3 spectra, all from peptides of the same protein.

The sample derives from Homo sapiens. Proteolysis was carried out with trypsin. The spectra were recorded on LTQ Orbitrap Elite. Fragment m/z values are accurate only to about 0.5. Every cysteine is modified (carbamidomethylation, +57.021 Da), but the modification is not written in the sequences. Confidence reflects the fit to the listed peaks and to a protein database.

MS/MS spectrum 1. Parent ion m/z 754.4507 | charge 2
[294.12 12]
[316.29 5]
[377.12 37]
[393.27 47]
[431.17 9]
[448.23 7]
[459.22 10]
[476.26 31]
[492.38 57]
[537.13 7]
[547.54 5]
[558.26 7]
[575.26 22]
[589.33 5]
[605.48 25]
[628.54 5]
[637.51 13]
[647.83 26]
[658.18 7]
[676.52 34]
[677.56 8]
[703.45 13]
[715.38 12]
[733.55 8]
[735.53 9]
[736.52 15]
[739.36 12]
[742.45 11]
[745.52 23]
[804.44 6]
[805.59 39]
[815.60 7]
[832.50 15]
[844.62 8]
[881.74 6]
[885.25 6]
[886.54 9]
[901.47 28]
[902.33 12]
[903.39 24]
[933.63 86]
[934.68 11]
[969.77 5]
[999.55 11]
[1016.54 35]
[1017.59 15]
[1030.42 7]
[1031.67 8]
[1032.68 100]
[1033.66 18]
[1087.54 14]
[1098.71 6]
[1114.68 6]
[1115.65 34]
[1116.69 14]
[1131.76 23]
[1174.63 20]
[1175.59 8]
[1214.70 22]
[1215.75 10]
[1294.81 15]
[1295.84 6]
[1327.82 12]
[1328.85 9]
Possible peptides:
* VNYVVQEAIVVIR[Label:13C(6)] [99%]
Identified fragments: y2+ (294.12), b3+ (377.12), y3+ (393.27), a4+ (448.23), b4-NH3+ (459.22), b4+ (476.26), y4+ (492.38), b5-NH3+ (558.26), b5+ (575.26), y5+ (605.48), y11++ (647.83), y6+ (676.52), y6+ M+1 (677.56), b6+ (703.45), precursor-H2O++ (745.52), a7+ (804.44), y7+ (805.59), b7+ (832.50), b8-NH3+ (886.54), b8+ (903.39), y8+ (933.63), y8+ M+1 (934.68), b9-NH3+ (999.55), b9+ (1016.54), b9+ M+1 (1017.59), y9+ (1032.68), y9+ M+1 (1033.66), b10-NH3+ (1098.71), y10-NH3+ (1114.68), b10+ (1115.65), b10+ M+1 (1116.69), y10+ (1131.76), b11+ (1214.70), b11+ M+1 (1215.75), y11+ (1294.81), y11+ M+1 (1295.84), b12+ (1327.82), b12+ M+1 (1328.85)

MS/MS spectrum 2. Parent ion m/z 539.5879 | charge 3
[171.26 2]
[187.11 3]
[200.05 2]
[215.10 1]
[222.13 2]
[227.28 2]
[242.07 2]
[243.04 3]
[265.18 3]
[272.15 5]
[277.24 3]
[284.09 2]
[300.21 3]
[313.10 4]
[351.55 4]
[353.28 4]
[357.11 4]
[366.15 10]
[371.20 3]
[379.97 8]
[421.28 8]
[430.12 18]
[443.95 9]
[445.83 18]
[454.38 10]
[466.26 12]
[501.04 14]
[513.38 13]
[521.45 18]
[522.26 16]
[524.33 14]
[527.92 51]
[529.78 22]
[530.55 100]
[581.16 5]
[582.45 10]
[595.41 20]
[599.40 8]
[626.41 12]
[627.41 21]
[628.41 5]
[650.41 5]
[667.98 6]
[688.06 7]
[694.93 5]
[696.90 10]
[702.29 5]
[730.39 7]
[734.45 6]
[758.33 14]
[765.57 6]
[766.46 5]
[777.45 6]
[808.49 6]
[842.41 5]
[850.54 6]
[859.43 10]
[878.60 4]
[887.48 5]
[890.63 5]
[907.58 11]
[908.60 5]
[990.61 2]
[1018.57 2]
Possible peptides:
* QGHIYMEMNFTNK[Label:2H(4)] [99%]
Identified fragments: y2+ (265.18), b5++ (300.21), y3+ or b6++ (366.15), y6++ (379.97), b7-H2O++ (421.28), b7++ (430.12), y4+ (513.38), y9-H2O++ or b5-NH3+ (582.45), b5+ (599.40), b10++ (626.41), y5+ (627.41), y5+ M+1 (628.41), b6+ (730.39), y6+ (758.33), b7-NH3+ (842.41), b7+ (859.43), y7+ (887.48), b8+ (990.61), y8+ (1018.57)

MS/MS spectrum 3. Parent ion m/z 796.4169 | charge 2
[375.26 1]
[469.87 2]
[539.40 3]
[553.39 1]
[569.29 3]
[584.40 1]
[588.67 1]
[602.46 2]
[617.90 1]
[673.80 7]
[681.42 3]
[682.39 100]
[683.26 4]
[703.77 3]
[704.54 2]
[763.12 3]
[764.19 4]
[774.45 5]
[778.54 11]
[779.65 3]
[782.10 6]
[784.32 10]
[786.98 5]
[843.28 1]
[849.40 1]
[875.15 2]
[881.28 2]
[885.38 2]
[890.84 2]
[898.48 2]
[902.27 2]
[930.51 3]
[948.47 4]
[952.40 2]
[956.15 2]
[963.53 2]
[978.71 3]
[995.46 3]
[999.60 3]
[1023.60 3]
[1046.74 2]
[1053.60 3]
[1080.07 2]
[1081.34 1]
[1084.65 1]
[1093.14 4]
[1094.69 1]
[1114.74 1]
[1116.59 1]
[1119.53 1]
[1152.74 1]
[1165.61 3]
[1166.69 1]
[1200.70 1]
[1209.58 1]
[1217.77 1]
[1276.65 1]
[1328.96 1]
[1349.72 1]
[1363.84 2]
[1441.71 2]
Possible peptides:
* DIPNENELQFQIK[Label:2H(4)] [99%]
Identified fragments: y4+ (539.40), b5+ (569.29), y11++ (682.39), a7+ (784.32), y8+ (1023.60), b9+ (1053.60), b12+ (1441.71)

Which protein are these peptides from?
AP-2 complex subunit beta (AP2B1, P63010).

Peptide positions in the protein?
VNYVVQEAIVVIR (403-415), QGHIYMEMNFTNK (733-745), DIPNENELQFQIK (843-855).

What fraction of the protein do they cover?
Coverage by residue: 39 of 937 (4%).